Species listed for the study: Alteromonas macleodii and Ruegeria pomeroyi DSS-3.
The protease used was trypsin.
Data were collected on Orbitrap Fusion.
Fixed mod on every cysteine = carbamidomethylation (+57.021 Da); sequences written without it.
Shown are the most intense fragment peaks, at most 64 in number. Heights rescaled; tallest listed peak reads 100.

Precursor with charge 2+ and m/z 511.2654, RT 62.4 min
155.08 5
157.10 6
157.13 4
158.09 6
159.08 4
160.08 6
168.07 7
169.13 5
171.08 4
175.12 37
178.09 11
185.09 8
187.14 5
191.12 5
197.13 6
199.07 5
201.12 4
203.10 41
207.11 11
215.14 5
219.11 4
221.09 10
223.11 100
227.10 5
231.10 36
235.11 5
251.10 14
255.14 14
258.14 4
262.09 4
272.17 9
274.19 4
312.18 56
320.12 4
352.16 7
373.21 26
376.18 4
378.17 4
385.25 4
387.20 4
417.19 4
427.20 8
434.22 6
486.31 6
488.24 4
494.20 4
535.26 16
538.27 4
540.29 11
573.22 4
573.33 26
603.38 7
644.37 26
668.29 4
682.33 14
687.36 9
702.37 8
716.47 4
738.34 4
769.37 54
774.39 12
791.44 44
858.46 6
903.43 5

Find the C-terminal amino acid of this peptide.
Residue: arginine (R).

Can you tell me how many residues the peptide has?
Length: 9 residues.

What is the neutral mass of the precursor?
Subtract 1.00728 from the m/z and multiply the result by 2: 1020.516 Da.

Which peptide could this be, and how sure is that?
TEFASTLPR [0.90]

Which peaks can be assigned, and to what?
158.09: y1-NH3+; 175.12: y1+; 203.10: a2+; 231.10: b2+; 255.14: y2-NH3+; 272.17: y2+; 373.21: ASTL internal; 378.17: b3+; 385.25: y3+; 486.31: y4+; 573.33: y5+; 644.37: y6+; 791.44: y7+
Likely co-fragmented peptide: VPGGGTCESFLDHR, 3+, precursor 511.24. Ions: 197.13: b2+; 312.18: y2+; 427.20: y3+; 540.29: y4+; 687.36: y5+; 774.39: y6+; 903.43: y7+